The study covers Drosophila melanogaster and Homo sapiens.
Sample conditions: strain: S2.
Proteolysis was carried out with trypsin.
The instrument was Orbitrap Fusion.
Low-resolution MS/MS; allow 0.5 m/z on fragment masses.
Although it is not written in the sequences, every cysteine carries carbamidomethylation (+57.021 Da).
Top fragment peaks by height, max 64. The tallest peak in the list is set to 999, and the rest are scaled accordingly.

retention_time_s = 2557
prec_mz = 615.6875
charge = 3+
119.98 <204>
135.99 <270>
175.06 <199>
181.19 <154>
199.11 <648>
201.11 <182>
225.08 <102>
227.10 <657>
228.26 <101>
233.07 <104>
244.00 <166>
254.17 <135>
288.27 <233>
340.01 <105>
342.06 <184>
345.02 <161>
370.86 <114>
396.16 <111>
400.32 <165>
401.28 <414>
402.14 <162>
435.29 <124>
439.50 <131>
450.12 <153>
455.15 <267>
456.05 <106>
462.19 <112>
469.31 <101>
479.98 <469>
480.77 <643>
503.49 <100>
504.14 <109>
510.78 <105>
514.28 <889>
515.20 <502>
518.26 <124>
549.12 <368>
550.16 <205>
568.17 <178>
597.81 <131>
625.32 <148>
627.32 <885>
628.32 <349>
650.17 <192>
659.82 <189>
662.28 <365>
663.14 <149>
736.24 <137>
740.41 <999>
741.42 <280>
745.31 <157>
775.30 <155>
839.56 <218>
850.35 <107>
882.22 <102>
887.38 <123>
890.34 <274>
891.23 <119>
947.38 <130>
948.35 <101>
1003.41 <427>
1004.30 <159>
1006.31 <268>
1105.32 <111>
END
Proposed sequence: LSYGGGDLDQVLLLLLR
How sure: 99%
Modifications: none | Precursor error: -0.0 ppm | Intensity explained: 35% | Bonds covered: 7 of 16 | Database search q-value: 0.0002 | Protein: Actin-related protein 8 (Arp8, Q9VX09) | Residues: 302-318 | Protein's organism: Drosophila melanogaster
Annotated peaks: 135.99 Y immonium, 175.06 y1, 201.11 b2 or y3^2, 370.86 y6^2, 401.28 y3, 450.12 a5, 504.14 b10^2, 514.28 y4, 627.32 y5, 628.32 y5 13C, 650.17 b7, 740.41 y6, 745.31 b8-H2O, 839.56 y7, 1006.31 b10